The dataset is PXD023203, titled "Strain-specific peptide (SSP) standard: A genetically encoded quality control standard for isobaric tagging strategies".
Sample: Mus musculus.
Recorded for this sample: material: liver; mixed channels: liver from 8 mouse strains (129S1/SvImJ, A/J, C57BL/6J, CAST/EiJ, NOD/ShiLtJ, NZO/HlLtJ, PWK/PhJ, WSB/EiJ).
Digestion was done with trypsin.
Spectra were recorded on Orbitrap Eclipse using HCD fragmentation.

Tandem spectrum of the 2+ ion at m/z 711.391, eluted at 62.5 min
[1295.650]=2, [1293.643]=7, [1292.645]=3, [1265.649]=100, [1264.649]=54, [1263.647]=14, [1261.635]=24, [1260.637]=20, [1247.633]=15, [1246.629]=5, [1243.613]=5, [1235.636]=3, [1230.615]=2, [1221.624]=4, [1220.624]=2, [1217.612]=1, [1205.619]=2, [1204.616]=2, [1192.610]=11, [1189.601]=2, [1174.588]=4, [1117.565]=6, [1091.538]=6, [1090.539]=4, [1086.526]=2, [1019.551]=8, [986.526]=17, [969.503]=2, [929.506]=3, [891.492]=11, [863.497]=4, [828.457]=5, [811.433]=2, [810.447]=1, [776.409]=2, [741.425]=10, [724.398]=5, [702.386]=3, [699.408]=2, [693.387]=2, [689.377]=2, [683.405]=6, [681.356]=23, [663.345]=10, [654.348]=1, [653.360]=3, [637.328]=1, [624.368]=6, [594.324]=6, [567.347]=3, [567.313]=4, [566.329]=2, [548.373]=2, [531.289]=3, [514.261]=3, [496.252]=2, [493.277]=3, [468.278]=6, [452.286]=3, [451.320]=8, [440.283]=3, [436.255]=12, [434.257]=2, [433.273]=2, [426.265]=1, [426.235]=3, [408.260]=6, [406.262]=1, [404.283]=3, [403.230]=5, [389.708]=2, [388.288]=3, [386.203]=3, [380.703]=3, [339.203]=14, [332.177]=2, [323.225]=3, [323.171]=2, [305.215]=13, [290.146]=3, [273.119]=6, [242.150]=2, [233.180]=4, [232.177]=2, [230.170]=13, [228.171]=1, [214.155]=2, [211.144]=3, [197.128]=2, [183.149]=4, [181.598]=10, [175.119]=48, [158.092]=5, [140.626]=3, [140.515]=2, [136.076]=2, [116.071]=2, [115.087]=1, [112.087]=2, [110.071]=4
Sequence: [TMTpro]-MGTSPLQIDR - 0.99
Modifications: a TMTpro tag on the N-terminus
Formula: C54[13C]7H105N15[15N]2O19S
Backbone bonds with an ion: 8 of 9
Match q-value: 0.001
Cleavage: one end was not made by the enzyme
Interpreted peaks:
- y1, 175.12
- b4, 681.36
- y9, 986.53
- int(PLQ), 339.20
- whole tag, 305.22
- b1, 436.26
- b6, 891.49
- y6, 741.43
- b4-H2O, 663.35
- b7, 1019.55
- y2-NH3, 273.12
- b3, 594.32
- a1, 408.26
- y1-NH3, 158.09
- y7, 828.46
- y6-NH3, 724.40
- y3, 403.23
- a6, 863.50
- int(PLQID), 567.31
- y2, 290.15
- y8, 929.51
- int(SPLQ), 426.24
- prec-H2O(2+), 702.39
- int(PLQI), 452.29
- b2, 493.28
- y4, 531.29
- y4-NH3, 514.26
- a4, 653.36
- y3-NH3, 386.20
- immonium R-NH3, 112.09
- y7-NH3, 811.43
- a3, 566.33
- y9-NH3, 969.50
- y7-H2O, 810.45